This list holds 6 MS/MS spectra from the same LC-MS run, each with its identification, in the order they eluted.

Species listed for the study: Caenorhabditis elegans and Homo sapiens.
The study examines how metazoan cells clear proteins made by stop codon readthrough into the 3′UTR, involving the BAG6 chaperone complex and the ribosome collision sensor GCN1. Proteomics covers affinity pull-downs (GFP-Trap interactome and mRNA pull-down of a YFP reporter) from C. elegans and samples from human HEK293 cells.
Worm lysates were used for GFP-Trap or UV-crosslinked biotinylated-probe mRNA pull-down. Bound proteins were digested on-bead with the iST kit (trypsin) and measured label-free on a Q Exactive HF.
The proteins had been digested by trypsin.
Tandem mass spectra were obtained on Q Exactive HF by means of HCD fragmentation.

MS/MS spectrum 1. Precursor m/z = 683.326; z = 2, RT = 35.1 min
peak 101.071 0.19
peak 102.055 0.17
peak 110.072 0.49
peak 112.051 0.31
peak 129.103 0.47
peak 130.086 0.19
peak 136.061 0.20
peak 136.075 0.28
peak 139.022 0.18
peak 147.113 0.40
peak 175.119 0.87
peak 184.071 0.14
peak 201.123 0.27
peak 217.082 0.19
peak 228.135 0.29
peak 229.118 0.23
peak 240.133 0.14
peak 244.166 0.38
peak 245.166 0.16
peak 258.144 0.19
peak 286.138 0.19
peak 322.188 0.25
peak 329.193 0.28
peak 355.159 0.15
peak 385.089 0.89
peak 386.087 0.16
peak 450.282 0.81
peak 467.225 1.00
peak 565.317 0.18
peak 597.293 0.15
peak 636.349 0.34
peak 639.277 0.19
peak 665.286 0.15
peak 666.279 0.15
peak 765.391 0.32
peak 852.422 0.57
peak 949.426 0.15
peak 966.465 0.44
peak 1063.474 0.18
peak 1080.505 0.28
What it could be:
#1 GDLNNSEADFRK - very strong
Annotated peaks: y1 = 147.113; y3 = 450.282; y4 = 565.317; y5 = 636.349; y6 = 765.391; y7 = 852.422; y8 = 966.465; y9 = 1080.505; y10++ = 597.293; b3 = 286.138; y1-H2O = 129.103; y1-NH3 = 130.086; y8-NH3 = 949.426; y9-NH3 = 1063.474; a3 = 258.144; immonium E = 102.055

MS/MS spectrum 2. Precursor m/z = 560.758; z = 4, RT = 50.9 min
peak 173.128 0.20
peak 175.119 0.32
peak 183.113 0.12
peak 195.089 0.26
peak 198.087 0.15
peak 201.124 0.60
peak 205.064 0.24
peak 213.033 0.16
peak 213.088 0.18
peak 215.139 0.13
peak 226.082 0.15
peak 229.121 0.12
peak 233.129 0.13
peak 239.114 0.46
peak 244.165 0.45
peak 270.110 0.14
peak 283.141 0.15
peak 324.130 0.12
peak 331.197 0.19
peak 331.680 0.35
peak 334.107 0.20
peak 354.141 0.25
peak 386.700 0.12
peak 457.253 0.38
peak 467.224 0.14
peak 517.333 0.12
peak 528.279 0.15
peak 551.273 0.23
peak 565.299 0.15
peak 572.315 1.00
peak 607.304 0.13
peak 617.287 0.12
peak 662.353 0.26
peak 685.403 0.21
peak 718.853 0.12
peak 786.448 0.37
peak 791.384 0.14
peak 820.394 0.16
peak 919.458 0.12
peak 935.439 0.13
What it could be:
#1 THDLEGTSFEHGEHPAYSPK picked at isotope +1 - strong
Annotated peaks: y2 = 244.165; y3 = 331.197; y5 = 565.299; y6 = 662.353; y6++ = 331.680; b2 = 239.114; b3 = 354.141; b4 = 467.224; y11-H2O++ = 617.287; int EHG = 324.130

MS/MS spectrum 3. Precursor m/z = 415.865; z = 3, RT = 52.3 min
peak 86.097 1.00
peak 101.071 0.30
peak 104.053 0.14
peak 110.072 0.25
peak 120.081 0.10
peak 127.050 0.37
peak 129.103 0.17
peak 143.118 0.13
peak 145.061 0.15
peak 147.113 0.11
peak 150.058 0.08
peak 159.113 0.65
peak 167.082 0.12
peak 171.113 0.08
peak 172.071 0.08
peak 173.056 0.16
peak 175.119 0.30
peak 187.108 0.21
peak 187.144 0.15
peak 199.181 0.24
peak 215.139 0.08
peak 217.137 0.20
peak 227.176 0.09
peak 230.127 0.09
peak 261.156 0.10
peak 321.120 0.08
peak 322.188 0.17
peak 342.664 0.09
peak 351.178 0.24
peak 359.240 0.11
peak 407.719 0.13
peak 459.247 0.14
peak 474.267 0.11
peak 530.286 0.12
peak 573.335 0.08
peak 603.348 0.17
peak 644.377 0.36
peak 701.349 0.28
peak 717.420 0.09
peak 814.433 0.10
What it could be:
#1 GN[+0.9840]QMLGNAHFR - strong
#2 GNQ[+0.9840]MLGNAHFR - very weak
Too few site-determining ions to place the modification firmly.
Annotated peaks for the leading candidate: y1 = 175.119; y2 = 322.188; y3 = 459.247; y3++ = 230.127; y4 = 530.286; y6 = 701.349; y6++ = 351.178; y7 = 814.433; y7++ = 407.719; b2 = 173.056; y6-NH3++ = 342.664; a2 = 145.061; int LG-CO = 143.118; int LG = 171.113; int GN = 172.071; immonium L/I = 86.097; immonium Q = 101.071; immonium M = 104.053; immonium H = 110.072; immonium F = 120.081

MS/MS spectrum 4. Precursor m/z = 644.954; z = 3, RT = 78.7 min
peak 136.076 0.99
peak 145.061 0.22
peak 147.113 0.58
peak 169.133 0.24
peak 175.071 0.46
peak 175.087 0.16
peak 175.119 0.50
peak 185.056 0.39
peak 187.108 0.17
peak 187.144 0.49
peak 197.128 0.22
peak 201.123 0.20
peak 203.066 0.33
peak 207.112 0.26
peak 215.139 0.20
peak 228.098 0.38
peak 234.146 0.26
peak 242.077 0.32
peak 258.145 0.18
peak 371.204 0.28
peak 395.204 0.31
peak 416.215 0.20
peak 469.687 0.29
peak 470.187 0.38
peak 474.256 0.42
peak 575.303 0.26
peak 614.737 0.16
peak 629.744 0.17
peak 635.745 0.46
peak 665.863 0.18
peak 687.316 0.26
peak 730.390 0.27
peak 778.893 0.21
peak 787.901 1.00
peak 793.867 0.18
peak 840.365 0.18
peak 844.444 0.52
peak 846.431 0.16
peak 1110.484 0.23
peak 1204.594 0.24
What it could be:
#1 DSGSGGVC[+57.0215]N[+0.9840]LC[+57.0215]HITPTEK - strong
Annotated peaks: y1 = 147.113; y4 = 474.256; y5 = 575.303; y11++ = 687.316; y14++ = 793.867; b2 = 203.066; y2-H2O = 258.145; b2-H2O = 185.056; b3-H2O = 242.077; a2 = 175.071

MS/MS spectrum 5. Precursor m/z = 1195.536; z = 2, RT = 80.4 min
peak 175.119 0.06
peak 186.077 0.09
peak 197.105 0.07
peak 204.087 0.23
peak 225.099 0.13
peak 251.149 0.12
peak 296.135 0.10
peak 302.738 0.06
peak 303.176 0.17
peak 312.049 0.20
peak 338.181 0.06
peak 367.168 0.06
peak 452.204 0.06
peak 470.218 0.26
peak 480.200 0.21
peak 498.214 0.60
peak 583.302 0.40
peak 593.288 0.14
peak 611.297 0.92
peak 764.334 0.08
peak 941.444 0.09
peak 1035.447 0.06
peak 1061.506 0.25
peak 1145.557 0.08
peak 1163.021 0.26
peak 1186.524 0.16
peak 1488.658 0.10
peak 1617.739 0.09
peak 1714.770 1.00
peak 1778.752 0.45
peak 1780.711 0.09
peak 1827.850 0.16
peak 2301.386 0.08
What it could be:
#1 MAASHLPESEQM[+15.9949]PSLNSMEQR picked at isotope +1 - strong
Annotated peaks: y1 = 175.119; y2 = 303.176; y6 = 764.334; y9 = 1061.506; y15 = 1778.752; b5 = 498.214; b6 = 611.297; y15-CH4SO = 1714.770; y16-CH4SO = 1827.850; b5-H2O = 480.200; b6-H2O = 593.288; b10-H2O = 1035.447; a5 = 470.218; a6 = 583.302; precursor-NH3++ = 1186.524; int SH-CO = 197.105; int SH = 225.099; int HL = 251.149; int ASH = 296.135; int SHL = 338.181

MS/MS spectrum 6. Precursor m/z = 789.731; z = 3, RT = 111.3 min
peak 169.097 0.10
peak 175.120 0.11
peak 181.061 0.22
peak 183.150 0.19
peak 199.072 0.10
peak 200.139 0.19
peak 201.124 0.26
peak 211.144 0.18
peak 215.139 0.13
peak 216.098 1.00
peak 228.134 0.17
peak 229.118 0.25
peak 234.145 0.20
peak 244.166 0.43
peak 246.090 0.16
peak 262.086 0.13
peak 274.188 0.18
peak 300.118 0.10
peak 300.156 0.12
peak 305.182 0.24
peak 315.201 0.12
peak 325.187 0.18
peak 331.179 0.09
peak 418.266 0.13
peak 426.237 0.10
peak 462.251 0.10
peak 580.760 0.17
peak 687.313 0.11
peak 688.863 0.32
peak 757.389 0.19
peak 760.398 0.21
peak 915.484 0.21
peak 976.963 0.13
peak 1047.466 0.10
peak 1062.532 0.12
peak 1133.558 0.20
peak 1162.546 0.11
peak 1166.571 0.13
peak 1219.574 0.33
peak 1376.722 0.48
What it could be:
#1 SQIGTENM[+15.9949]IPIGGHPQMMIAPK picked at isotope +1 - strong
Annotated peaks: y2 = 244.166; y3 = 315.201; y8 = 915.484; y11 = 1166.571; y13 = 1376.722; y13++ = 688.863; b2 = 216.098; b2-NH3 = 199.072; int IGG = 228.134; int PIGG = 325.187